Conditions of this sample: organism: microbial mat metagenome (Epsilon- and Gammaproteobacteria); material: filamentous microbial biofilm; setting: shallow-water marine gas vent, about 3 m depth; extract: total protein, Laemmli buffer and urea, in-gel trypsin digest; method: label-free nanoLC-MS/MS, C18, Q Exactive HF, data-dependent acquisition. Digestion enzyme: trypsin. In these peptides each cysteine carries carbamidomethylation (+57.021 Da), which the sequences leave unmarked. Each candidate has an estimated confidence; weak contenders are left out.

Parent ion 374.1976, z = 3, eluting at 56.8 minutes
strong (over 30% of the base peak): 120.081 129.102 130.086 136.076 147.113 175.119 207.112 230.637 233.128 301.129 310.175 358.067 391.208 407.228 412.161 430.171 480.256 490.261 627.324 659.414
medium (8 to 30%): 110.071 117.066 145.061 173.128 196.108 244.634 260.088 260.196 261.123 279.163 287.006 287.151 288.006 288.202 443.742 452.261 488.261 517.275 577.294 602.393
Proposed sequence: AYRPPEPYK (prob. 0.70); SFRPPEPYK (prob. 0.20)
Different peptides fit this precursor.
Ion assignments for the first candidate: 129.102 is y1-H2O, 130.086 is y1-NH3, 136.076 is imm(Y), 147.113 is y1, 196.108 is b3 2+, 207.112 is a2, 244.634 is b4 2+, 310.175 is y2, 391.208 is b3, 407.228 is y3, 443.742 is y7 2+, 480.256 is int RPPE, 488.261 is b4